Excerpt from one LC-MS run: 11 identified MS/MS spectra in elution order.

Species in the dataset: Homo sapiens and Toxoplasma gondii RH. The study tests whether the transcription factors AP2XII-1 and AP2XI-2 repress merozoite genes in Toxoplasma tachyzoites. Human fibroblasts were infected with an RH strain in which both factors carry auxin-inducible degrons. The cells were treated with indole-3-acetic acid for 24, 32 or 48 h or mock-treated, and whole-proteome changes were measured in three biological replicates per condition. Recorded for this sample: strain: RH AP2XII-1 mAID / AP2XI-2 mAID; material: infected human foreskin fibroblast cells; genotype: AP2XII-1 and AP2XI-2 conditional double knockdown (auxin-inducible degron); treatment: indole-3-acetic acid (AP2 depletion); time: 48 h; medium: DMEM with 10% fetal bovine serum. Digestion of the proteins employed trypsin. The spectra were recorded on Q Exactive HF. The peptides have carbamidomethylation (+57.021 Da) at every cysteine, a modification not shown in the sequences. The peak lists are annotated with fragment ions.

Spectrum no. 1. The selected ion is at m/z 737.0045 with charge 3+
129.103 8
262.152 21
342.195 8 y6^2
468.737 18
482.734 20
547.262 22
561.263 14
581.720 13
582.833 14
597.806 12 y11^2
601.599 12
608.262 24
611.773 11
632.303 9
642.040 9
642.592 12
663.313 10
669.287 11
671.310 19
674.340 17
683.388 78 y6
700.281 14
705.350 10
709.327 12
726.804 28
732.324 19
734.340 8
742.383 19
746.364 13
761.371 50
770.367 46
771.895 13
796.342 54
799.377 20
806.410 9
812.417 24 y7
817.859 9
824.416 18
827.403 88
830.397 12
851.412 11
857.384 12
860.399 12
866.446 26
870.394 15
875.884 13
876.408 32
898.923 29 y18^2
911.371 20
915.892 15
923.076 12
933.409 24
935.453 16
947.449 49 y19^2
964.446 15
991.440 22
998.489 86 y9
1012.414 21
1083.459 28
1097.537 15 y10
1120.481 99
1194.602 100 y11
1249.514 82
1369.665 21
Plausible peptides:
#1 AEDPGGDAQSSPVGEEPGEKPR [90%]
Precursor mass error: -0.6 ppm; Share of listed intensity explained: 25%; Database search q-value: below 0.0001; Protein's organism: Toxoplasma gondii
Probable co-eluting peptide: QEKPAEKPAETPVATSPTATDSTSGDSSR, charge 4, m/z 737.11; its peaks: y2 262.152, y6 608.262, y8 796.342, y9 911.371, y10 1012.414, y11 1083.459

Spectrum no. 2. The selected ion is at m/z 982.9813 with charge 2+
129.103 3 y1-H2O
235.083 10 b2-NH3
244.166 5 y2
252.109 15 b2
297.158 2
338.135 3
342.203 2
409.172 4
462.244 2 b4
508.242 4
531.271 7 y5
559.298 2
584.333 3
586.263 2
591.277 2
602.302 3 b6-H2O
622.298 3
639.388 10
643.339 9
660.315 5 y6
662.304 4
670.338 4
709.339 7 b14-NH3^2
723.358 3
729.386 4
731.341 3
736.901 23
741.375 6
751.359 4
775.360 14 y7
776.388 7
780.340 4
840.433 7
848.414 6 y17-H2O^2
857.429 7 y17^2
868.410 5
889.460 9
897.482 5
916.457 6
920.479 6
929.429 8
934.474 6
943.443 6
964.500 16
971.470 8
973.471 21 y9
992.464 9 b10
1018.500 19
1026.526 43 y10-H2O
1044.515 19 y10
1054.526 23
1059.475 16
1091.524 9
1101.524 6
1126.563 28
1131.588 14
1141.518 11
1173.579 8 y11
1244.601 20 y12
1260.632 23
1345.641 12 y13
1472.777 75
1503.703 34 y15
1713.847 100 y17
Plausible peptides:
#1 NHPLSATAEAVVDEEGTPK [99%]
Precursor mass error: -0.3 ppm; Share of listed intensity explained: 46%; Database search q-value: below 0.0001; Protein's organism: Toxoplasma gondii

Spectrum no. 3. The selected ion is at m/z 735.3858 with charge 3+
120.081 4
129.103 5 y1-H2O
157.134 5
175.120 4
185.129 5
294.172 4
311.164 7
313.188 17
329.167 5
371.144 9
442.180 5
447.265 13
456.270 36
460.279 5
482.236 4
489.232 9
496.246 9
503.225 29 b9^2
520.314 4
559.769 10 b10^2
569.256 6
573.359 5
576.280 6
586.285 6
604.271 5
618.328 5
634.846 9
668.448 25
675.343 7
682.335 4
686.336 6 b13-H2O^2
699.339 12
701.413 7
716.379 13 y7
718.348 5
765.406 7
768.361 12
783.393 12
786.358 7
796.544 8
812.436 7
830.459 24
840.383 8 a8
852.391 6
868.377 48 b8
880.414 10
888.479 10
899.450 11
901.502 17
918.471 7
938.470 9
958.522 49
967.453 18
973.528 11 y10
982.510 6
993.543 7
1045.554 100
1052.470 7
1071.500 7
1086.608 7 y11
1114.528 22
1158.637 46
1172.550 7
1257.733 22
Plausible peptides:
#1 (-17.03)-QRDEVAGEHLLASVGQEGVVK [90%]
Precursor mass error: +5.6 ppm; Share of listed intensity explained: 17%; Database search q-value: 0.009

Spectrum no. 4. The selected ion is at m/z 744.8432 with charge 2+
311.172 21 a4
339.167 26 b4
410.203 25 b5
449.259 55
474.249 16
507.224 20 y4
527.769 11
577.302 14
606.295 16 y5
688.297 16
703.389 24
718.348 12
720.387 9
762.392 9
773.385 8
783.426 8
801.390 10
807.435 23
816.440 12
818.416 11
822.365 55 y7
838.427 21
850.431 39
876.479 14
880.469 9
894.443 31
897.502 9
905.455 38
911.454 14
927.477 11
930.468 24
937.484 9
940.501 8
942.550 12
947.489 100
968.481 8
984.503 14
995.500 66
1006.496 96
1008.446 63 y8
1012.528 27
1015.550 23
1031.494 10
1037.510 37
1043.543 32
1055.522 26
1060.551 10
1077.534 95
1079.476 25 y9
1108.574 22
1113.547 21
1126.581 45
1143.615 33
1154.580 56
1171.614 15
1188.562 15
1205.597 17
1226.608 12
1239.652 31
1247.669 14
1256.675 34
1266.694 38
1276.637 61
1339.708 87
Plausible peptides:
#1 (-17.03)-QGGLAAWSEVCEAK [90%]
Precursor mass error: +0.2 ppm; Share of listed intensity explained: 14%; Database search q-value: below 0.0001; Protein's organism: Toxoplasma gondii

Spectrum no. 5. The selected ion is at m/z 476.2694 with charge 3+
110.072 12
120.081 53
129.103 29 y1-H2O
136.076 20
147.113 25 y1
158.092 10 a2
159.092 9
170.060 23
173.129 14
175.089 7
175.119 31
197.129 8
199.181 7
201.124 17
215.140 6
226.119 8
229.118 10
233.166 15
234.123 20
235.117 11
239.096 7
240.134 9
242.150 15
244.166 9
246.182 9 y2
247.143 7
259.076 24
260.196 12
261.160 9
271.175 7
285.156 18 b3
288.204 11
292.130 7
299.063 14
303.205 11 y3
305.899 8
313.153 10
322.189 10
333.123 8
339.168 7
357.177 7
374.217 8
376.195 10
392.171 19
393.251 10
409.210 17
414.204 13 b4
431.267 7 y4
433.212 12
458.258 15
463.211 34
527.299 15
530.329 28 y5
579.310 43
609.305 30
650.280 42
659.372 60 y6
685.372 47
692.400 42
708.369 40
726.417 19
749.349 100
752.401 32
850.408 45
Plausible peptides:
#1 NAVEQLLEVQGVK [90%]
Precursor mass error: +2.5 ppm; Share of listed intensity explained: 17%; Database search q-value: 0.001

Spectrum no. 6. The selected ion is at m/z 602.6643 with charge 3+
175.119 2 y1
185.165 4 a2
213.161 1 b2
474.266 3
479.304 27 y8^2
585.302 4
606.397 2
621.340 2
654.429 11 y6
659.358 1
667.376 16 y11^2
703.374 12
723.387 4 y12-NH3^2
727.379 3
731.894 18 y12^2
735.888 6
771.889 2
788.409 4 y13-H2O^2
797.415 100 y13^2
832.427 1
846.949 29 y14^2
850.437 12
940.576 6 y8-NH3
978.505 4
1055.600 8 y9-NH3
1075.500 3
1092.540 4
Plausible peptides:
#1 IVMENFDFRPGVILR [99%]
Precursor mass error: +2.9 ppm; Share of listed intensity explained: 80%; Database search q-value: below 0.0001; Protein's organism: Toxoplasma gondii

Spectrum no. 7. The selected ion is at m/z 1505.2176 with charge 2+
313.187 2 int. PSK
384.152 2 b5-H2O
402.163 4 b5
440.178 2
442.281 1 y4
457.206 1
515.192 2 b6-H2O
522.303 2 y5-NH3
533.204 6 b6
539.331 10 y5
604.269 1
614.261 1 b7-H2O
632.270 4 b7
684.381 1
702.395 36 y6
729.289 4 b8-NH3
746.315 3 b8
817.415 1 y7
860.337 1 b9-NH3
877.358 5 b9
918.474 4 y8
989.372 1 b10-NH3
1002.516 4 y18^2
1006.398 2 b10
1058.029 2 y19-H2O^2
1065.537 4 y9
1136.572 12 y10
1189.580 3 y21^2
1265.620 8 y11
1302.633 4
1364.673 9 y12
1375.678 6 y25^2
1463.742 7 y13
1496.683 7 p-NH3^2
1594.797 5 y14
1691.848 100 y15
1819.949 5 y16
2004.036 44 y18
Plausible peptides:
#1 SGDAAMVNMEPSKPMVVEAFTDYPPLGR [99%]
Precursor mass error: +4.1 ppm; Share of listed intensity explained: 97%; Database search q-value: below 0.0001; Protein's organism: Toxoplasma gondii

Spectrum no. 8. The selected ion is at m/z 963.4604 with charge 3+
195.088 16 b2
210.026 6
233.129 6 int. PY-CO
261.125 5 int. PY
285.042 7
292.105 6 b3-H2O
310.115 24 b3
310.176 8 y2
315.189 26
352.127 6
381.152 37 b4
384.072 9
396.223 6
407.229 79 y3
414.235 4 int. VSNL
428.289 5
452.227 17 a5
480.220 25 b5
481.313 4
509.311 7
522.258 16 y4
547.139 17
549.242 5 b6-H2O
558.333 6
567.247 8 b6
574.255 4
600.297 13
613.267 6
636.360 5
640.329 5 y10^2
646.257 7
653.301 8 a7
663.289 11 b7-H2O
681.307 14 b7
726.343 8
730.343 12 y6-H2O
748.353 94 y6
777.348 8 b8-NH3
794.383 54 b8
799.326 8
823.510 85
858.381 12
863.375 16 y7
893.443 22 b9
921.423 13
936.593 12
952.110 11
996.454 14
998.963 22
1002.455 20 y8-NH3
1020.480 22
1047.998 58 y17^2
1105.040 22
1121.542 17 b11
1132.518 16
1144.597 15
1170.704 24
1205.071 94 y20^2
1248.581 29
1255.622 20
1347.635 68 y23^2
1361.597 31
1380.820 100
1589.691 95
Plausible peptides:
#1 GHDAVSNLVLDETEEFLRDPEDPYK [99%]
Precursor mass error: +2.8 ppm; Share of listed intensity explained: 52%; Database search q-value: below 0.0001; Protein's organism: Toxoplasma gondii

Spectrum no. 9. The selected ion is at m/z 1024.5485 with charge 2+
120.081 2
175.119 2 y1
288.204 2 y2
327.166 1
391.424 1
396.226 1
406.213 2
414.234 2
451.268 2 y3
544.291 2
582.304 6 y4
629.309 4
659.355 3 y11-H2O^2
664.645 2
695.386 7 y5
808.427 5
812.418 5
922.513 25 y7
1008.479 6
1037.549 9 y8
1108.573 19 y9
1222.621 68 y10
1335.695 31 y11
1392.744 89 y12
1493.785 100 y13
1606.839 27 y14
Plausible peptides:
#1 LGPSSLTGLNADNILMYIR [99%]
Precursor mass error: +2.6 ppm; Share of listed intensity explained: 92%; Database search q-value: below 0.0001; Protein's organism: Toxoplasma gondii

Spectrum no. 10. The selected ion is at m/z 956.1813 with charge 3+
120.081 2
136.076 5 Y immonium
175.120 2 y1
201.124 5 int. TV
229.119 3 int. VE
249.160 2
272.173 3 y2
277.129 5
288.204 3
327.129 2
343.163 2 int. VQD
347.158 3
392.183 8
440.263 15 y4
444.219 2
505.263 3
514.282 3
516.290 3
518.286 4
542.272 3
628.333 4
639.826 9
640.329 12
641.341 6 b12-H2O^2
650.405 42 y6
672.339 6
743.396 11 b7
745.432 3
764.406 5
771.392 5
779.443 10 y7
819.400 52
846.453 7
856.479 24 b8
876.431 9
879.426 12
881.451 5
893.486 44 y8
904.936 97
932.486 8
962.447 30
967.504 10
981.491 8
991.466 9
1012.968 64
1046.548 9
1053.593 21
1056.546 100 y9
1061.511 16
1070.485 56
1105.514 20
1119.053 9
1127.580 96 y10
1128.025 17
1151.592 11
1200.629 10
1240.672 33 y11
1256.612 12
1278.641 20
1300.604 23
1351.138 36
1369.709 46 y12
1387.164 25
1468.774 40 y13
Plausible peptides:
#1 TKAELEALVQDTVVEIAYNEPLPAPR [99%]
Precursor mass error: +3.4 ppm; Share of listed intensity explained: 42%; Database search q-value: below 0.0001; Protein's organism: Toxoplasma gondii

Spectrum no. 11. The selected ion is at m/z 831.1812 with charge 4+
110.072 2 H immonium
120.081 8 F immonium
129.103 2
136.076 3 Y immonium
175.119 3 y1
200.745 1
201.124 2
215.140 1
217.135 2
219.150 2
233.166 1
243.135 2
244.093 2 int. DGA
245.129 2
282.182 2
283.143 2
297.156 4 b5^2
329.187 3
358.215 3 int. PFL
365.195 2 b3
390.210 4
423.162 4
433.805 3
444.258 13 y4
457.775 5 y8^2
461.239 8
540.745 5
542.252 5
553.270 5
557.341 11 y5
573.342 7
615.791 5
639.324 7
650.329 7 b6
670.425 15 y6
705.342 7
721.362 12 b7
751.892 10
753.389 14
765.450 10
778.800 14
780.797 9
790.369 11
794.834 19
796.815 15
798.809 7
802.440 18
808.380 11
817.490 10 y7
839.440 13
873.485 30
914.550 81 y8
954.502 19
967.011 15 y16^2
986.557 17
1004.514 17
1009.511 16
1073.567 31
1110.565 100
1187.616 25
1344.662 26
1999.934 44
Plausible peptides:
#1 LNHLDGAYFGTSIAQIFHM(+15.99)QFPFLLPTAR [90%]
Precursor mass error: +4.6 ppm; Share of listed intensity explained: 26%; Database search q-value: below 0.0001; Protein's organism: Toxoplasma gondii